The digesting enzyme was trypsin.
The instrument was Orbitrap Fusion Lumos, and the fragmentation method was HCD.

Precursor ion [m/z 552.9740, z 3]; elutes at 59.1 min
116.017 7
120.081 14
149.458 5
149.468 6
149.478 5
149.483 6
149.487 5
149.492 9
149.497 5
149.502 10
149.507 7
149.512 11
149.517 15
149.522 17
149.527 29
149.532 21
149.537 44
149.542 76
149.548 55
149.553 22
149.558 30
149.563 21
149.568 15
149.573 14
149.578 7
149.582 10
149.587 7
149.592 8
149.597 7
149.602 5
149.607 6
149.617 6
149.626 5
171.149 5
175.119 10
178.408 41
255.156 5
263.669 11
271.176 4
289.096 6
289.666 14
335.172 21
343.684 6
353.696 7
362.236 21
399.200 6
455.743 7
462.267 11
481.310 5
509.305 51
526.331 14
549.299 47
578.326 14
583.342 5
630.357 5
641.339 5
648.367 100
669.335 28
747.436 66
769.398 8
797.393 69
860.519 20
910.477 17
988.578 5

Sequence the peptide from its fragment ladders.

The precursor at m/z 552.9740 with charge 3+ has a neutral mass of 1655.900 Da.

The y series is read from the C-terminus and starts from water plus a proton (19.018):
y1 175.119: +156.101 = R
y 462.267: +287.148 = a gap (could be M + R, in either order)
y 549.299: +87.032 = S
y 648.367: +99.068 = V
y 747.436: +99.069 = V
y 860.519: +113.083 = L/I
y 988.578: +128.059 = Q
What remains between the final y ion and the whole peptide (MH+)? 668.33 = a gap of unknown composition

The b-ion series, read from the N-terminus, with a start of 1.007 (one proton):
b1 362.236: +361.229 = G with the terminal +304.21
b2 509.305: +147.069 = F
b3 669.335: +160.030 = C(+57.02)
b4 797.393: +128.058 = Q
b5 910.477: +113.084 = L/I

These steps get as far as (+304.21)-GFC(+57.02)QLVVS<287.148>R, leaving the gaps open. L stands for leucine or isoleucine, which have the same mass.

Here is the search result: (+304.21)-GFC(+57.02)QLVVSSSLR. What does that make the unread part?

287.148: SSL, 287.148 by calculation
Total: 1655.899 Da calculated, 1655.900 Da from the precursor.

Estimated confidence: 99%
Fragment assignments: 120.081 = imm(F) | 175.119 = y1 | 271.176 = y2-NH3 | 289.096 = int C(+57.02)Q | 362.236 = b1 | 462.267 = y4 | 481.310 = a2 | 509.305 = b2 | 549.299 = y5 | 630.357 = y6-H2O | 641.339 = a3 | 648.367 = y6 | 669.335 = b3 | 747.436 = y7 | 769.398 = a4 | 797.393 = b4 | 860.519 = y8 | 910.477 = b5 | 988.578 = y9